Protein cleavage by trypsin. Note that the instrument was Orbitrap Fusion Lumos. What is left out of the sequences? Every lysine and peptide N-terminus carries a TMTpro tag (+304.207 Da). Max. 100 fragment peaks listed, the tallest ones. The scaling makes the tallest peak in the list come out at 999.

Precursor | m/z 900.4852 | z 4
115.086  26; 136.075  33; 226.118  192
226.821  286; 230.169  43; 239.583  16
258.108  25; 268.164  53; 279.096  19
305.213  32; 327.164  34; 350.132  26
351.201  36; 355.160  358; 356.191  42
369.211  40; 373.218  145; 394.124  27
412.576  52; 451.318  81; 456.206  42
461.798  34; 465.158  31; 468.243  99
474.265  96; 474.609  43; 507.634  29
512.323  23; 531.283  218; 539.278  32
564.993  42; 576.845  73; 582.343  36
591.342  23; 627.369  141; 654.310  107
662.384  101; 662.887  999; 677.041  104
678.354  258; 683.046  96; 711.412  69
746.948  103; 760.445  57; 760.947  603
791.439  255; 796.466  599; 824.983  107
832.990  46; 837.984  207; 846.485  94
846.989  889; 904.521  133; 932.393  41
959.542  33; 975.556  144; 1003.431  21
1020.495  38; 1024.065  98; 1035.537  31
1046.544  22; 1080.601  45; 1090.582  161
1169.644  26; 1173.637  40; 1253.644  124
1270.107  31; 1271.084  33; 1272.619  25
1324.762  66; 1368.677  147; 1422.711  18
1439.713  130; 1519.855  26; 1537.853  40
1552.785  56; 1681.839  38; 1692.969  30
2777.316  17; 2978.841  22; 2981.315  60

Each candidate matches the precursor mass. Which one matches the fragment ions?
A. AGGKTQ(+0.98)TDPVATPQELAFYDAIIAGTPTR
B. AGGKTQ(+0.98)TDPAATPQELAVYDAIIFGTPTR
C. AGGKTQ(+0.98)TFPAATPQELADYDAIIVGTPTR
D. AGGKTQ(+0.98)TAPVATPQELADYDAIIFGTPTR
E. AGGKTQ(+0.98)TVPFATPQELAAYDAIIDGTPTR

Candidate D: AGGKTQ(+0.98)TAPVATPQELADYDAIIFGTPTR. b and y ions that find a matching peak: 7 for A, 14 for B, 7 for C, 28 for D and 7 for E.

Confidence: secure
Matched peaks:
y3 373.218
y4 474.265
y5 531.283
y6 678.354
y7 791.439
y8 904.521
y9 975.556
y10 1090.582
y11 1253.644
y12 1368.677
y13 1439.713
y14 1552.785
y15 1681.839
b4²⁺ 461.798
b5²⁺ 512.323
b6²⁺ 576.845
b7²⁺ 627.369
b8 1324.762
b8²⁺ 662.887
b9²⁺ 711.412
b10²⁺ 760.947
b11²⁺ 796.466
b12 1692.969
b12²⁺ 846.989
b14²⁺ 959.542
b15²⁺ 1024.065
b16²⁺ 1080.601
b18²⁺ 1173.637
y3-NH3 356.191
b12-H2O²⁺ 837.984
int PQ 226.118
int QE 258.108
int APV 268.164
int DY 279.096
int TPQ 327.164
int ADY 350.132
int PQE 355.160
int TAPV 369.211
int DYD 394.124
int TPQE 456.206
int ADYD 465.158
int PQEL 468.243
int PQELA 539.278
int PQELAD 654.310
immonium Y 136.075
whole tag 305.213